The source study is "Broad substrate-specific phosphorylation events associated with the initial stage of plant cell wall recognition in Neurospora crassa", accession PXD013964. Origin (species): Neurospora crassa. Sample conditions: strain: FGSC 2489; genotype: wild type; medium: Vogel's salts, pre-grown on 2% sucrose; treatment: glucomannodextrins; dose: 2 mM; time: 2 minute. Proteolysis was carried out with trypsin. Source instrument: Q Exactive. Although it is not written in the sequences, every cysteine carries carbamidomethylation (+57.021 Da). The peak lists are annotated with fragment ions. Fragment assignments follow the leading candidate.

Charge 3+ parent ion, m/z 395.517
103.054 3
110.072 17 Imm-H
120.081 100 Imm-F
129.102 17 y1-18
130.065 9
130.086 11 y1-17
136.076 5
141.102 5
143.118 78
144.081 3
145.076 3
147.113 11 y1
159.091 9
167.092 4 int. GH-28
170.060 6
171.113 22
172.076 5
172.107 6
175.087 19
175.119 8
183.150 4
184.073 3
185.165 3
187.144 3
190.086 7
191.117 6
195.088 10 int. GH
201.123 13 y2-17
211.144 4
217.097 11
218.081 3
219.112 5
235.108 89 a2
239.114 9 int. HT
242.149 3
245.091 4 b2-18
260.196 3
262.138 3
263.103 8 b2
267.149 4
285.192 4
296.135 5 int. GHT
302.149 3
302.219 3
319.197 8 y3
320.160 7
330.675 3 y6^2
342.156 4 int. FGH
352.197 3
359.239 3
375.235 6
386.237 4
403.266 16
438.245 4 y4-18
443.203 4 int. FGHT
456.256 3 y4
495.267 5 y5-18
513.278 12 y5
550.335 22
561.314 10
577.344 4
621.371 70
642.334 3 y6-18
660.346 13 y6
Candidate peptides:
  DFDFFGHTAK [very high]
Mods: none | Calculated mass: 1183.5298 Da | Intensity explained: 47% | Backbone bonds with an ion: 6 of 9 | Taxon: Neurospora crassa | Observed mass: 1183.529 Da | Order not fixed by the main ion series: D1-F2, D3-F4, T8-A9